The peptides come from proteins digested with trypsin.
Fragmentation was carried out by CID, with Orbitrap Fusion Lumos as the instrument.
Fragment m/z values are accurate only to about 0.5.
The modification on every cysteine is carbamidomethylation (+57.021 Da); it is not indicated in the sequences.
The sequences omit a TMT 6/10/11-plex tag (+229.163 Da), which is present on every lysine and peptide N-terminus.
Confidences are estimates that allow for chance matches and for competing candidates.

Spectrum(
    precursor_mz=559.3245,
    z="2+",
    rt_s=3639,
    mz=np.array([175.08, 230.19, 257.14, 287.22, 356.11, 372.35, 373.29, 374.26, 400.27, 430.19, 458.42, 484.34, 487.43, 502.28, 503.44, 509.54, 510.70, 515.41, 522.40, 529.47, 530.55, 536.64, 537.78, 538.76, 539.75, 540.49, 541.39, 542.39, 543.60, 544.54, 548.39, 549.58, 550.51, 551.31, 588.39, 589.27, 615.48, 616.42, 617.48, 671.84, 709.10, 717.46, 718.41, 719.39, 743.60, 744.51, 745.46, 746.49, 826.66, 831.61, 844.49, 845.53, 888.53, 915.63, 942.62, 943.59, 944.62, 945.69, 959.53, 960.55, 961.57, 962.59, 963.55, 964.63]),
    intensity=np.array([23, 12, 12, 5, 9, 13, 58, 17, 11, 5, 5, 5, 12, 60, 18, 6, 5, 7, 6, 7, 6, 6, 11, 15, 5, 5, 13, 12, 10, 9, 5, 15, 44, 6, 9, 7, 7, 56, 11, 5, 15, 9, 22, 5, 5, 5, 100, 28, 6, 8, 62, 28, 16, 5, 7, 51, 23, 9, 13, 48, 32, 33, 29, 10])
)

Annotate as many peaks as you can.
| m/z | ion |
|---|---|
| 175.08 | y1 |
| 373.29 | y3 |
| 502.28 | y4 |
| 718.41 | y6 |
| 831.61 | y7 |
| 287.22 | b1 |
| 400.27 | b2 |
| 487.43 | b3 |
| 616.42 | b4 |
| 745.46 | b5 |
| 844.49 | b6 |
| 943.59 | b7 |
| 257.14 | y2-NH3 |
| 484.34 | y4-H2O |
| 372.35 | a2 |
| 588.39 | a4 |
| 717.46 | a5 |
| 915.63 | a7 |
| 550.51 | prec-H2O 2+ |
| 374.26 | y3 iso1 |
| 503.44 | y4 iso1 |
| 617.48 | b4 iso1 |
| 719.39 | y6 iso1 |
| 746.49 | b5 iso1 |
| 845.53 | b6 iso1 |
| 944.62 | b7 iso1 |

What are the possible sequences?
GLSEEVVR (very high)

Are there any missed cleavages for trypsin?
None.

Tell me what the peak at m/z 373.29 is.
The signal at m/z 373.29 is annotated y3: the last 3 residues (VVR), charge 1+.

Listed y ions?
y1, y3, y4, y6 and y7.